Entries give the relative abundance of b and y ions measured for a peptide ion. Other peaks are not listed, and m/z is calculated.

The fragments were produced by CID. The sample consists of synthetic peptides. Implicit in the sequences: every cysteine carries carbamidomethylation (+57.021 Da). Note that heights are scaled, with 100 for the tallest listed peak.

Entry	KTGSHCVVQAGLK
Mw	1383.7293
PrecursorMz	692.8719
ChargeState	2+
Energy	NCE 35
m/z	RA	Ion
317.218	5	y3
388.255	9	y4
499.248	9	b9 2+
506.274	30	y9 2+
511.262	5	b5
516.314	9	y5
534.766	4	b10 2+
549.790	4	y10 2+
563.277	14	b11 2+
578.301	18	y11 2+
615.382	20	y6
619.819	43	b12 2+
628.824	100	y12 2+
671.293	18	b6
714.451	9	y7
770.361	5	b7
869.430	12	b8
874.482	20	y8
997.488	7	b9
1011.540	11	y9
1068.526	7	b10
1098.572	4	y10
1125.547	5	b11
1155.594	9	y11
1238.631	12	b12
1256.642	7	y12
END

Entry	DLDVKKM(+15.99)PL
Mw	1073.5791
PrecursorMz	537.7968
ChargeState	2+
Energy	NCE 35
m/z	RA	Ion
229.118	46	b2
286.158	1	b5 2+
316.694	3	y5 2+
344.145	37	b3
366.228	33	y6 2+
376.190	7	y3
423.723	49	b7 2+
443.214	8	b4
472.250	12	b8 2+
480.283	100	y8 2+
504.285	21	y4
571.309	2	b5
632.380	34	y5
699.404	11	b6
731.448	22	y6
846.475	41	y7
943.492	2	b8
END

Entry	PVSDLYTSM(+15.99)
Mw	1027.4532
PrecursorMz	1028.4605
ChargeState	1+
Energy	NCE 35
m/z	RA	Ion
354.133	6	y3
399.187	42	b4
512.271	29	b5
517.196	23	y4
630.280	17	y5
675.335	100	b6
745.307	3	y6
776.383	67	b7
832.339	13	y7
863.415	47	b8
931.408	2	y8
END

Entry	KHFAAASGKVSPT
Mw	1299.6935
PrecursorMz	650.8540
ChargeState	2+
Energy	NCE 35
m/z	RA	Ion
217.118	9	y2
266.161	3	b2
304.150	4	y3
338.187	2	y7 2+
413.230	4	b3
484.267	4	b4
499.283	1	b10 2+
531.314	2	y5
542.799	7	b11 2+
555.304	7	b5
586.807	100	y12 2+
588.335	7	y6
591.325	11	b12 2+
626.341	5	b6
675.367	6	y7
713.373	4	b7
746.404	9	y8
770.394	2	b8
817.441	9	y9
888.479	16	y10
898.489	4	b9
997.558	9	b10
1035.547	18	y11
1084.590	20	b11
1172.606	2	y12
END

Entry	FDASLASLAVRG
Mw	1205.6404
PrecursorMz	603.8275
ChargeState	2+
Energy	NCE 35
m/z	RA	Ion
232.140	17	y2
263.103	16	b2
301.685	2	y6 2+
331.209	28	y3
334.140	11	b3
402.246	56	y4
421.172	8	b4
437.261	2	y9 2+
472.780	10	y10 2+
515.330	30	y5
530.293	12	y11 2+
534.256	34	b5
566.311	90	b11 2+
673.399	100	y7
692.325	12	b7
786.483	25	y8
805.409	22	b8
873.515	19	y9
876.446	17	b9
944.552	19	y10
975.515	14	b10
1059.579	2	y11
END

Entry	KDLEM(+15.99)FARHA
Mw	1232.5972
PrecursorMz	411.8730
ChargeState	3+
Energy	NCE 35
m/z	RA	Ion
227.114	5	y2
301.164	2	y5 2+
317.149	2	b5 2+
357.213	3	b3
374.682	100	y6 2+
383.215	10	y3
390.683	41	b6 2+
439.203	4	y7 2+
454.252	8	y4
486.256	5	b4
495.745	17	y8 2+
504.253	4	b8 2+
553.258	50	y9 2+
572.782	14	b9 2+
601.320	9	y5
633.291	3	b5
END

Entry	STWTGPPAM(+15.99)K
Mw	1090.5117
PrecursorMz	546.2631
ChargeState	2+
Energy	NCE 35
m/z	RA	Ion
189.087	5	b2
294.148	3	y2
359.184	4	y7 2+
365.185	2	y3
375.166	15	b3
452.223	92	y8 2+
462.238	6	y4
476.214	36	b4
502.747	4	y9 2+
533.235	23	b5
559.291	79	y5
616.312	100	y6
630.288	2	b6
717.360	57	y7
727.341	2	b7
798.378	2	b8
903.439	18	y8
945.413	19	b9
END

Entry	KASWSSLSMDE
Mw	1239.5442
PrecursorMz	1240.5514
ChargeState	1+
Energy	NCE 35
m/z	RA	Ion
473.251	3	b4
560.283	4	b5
594.244	2	y5
647.315	4	b6
681.276	2	y6
760.399	35	b7
768.308	2	y7
847.431	16	b8
954.387	5	y8
978.471	33	b9
1041.419	4	y9
1093.498	100	b10
1112.456	3	y10
END